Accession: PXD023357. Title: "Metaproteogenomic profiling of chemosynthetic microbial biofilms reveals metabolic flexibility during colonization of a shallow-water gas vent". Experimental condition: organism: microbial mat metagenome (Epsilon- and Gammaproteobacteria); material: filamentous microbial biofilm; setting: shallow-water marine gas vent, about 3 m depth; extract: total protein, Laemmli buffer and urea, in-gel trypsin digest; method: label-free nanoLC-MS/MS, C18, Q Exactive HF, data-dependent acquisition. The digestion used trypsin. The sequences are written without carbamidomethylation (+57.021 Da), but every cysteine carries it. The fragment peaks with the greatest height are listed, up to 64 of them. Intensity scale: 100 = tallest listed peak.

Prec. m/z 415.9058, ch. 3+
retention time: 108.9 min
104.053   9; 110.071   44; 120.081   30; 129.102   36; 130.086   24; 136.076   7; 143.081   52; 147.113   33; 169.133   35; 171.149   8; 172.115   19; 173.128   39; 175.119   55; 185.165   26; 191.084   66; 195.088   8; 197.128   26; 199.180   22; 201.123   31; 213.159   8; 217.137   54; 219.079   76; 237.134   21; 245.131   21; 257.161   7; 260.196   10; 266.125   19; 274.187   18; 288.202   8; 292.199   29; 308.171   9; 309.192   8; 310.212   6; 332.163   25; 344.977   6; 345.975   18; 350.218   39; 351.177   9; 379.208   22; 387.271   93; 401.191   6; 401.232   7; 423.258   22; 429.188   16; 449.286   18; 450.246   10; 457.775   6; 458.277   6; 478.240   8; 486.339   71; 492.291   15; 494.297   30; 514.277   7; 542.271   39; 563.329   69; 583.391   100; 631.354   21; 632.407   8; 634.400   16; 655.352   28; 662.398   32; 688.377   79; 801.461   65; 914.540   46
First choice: LSMILGHAYLK (0.50); ISMILGHAYLK (0.50)
Peak identities (first sequence): 104.053 = M immonium | 110.071 = H immonium | 129.102 = y1-H2O | 130.086 = y1-NH3 | 136.076 = Y immonium | 147.113 = y1 | 173.128 = a2 | 201.123 = b2 | 260.196 = y2 | 266.125 = internal-GHA | 308.171 = internal-LGH | 332.163 = b3 | 379.208 = internal-LGHA | 401.232 = y7 2+ | 423.258 = y3 | 429.188 = internal-GHAY | 457.775 = y8 2+ | 458.277 = y8 2+ isotope | 494.297 = y4 | 631.354 = y5 | 688.377 = y6 | 801.461 = y7 | 914.540 = y8